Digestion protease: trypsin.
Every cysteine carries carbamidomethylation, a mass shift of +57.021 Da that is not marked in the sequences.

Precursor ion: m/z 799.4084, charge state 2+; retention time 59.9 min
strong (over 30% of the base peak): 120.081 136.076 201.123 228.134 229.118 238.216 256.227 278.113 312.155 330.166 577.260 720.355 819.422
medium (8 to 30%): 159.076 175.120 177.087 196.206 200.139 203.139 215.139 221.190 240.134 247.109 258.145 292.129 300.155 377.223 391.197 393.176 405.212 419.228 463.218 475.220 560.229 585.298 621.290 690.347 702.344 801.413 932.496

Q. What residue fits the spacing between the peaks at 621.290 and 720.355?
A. gap=99.065; residue=valine (V); residue mass=99.068

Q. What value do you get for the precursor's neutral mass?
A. 1596.802 Da = 2 × (m/z − 1.00728).

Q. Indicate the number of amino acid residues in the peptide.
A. 14 residues in total.

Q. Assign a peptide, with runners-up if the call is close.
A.
#1 DLTYQVVLGEYNLA, 0.99

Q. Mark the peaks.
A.
- y2, 203.139
- b2, 229.118
- b3, 330.166
- b5, 621.290
- b6, 720.355
- b7, 819.422
- b8, 932.496
- y3-NH3, 300.155
- y4-NH3, 463.218
- b3-H2O, 312.155
- b4-H2O, 475.220
- b6-H2O, 702.344
- b7-H2O, 801.413
- a2, 201.123
- QV-CO internal, 200.139
- LT internal, 215.139
- QV internal, 228.134
- YN internal, 278.113
- YQ internal, 292.129
- YQV internal, 391.197
- TYQ internal, 393.176
- imm(Y), 136.076